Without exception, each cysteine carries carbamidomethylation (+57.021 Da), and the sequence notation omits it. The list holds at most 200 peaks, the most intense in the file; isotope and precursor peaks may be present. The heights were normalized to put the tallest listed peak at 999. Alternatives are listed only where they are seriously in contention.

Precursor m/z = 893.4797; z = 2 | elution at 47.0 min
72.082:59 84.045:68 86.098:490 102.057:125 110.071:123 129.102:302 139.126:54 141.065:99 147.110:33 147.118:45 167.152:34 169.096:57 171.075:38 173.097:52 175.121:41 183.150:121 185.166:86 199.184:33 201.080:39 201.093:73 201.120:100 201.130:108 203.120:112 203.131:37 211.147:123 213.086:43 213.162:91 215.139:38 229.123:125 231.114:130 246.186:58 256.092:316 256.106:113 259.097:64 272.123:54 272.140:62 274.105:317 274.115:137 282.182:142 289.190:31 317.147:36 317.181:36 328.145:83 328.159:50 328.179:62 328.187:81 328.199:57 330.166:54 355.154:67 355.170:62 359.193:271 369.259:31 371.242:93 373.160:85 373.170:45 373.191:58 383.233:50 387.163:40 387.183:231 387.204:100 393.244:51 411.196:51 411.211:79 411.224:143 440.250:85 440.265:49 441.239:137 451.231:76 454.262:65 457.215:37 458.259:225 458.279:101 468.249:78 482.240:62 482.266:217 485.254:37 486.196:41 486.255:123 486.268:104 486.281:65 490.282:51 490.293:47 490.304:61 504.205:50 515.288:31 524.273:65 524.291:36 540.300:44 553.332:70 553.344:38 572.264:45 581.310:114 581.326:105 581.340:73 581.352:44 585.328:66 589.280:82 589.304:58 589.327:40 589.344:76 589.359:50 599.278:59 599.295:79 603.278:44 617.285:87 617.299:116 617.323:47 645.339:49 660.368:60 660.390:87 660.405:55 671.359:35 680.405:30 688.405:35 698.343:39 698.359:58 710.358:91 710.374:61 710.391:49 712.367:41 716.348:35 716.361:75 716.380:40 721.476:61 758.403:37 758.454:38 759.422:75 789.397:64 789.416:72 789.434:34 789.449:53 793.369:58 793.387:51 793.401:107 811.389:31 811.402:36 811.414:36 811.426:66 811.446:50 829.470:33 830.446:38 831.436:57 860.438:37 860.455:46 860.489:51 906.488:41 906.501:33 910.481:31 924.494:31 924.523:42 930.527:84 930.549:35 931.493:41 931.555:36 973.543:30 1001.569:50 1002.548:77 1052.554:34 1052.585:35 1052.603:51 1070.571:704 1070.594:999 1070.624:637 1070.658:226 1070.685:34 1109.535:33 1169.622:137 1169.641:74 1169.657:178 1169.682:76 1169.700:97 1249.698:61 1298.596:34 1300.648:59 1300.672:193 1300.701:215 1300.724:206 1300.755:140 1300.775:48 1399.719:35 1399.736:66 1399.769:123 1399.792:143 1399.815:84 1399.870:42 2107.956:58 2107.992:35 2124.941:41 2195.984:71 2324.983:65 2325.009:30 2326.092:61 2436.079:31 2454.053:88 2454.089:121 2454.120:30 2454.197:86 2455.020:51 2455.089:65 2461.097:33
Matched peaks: 490.293 y4 | 589.344 y5 +V | 660.390 y6 +A | 789.434 y7 +E | 860.489 y8 +A | 973.543 y9 +L | 1070.624 y10 +P | 1169.682 y11 +V | 1300.724 y12 +M | 1399.792 y13 +V | 274.105 b3 +GTD | 387.183 b4 +I | 486.255 b5 +V | 617.299 b6 +M | 716.361 b7 +V | 129.102 y1-H2O | 1052.603 y10-H2O | 141.065 b2-H2O | 256.092 b3-H2O | 468.249 b5-H2O | 599.278 b6-H2O | 698.359 b7-H2O | 359.193 a4 | 458.259 a5 | 589.304 a6 | 272.123 int. AEA | 282.182 int. PLA | 328.187 int. DIV | 330.166 int. TDI | 411.224 int. PLAE | 482.266 int. PLAEA | 72.082 imm(V) | 84.045 imm(E-H2O) | 86.098 imm(L/I)
Top candidate: GTDIVMVPLAEAVETLK
Posterior probability: 90%
Modifications: none | Intensity explained: 29% | Bond coverage: 11 of 16 | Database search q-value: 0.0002 | Protein match: ATP-dependent 6-phosphofructokinase (pfkA, A0ABM9H484)
Looks chimeric with: YGKPAGSQPFDFVFHGGSGSTAEEIATALENGVVK, charge 4, m/z 892.68; its peaks: 789.397 b8 | 930.527 y9 | 1001.569 y10 | 2454.120 b24

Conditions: Sample from Streptomyces globisporus. Experimental condition: material: mycelium; setting: rhizosphere isolate of wild medicinal plants; medium: ISP-4 broth; time: 3 days growth; extract: intracellular proteins, tryptic digest. Proteolysis was carried out with trypsin. The peptides were measured on TripleTOF 5600.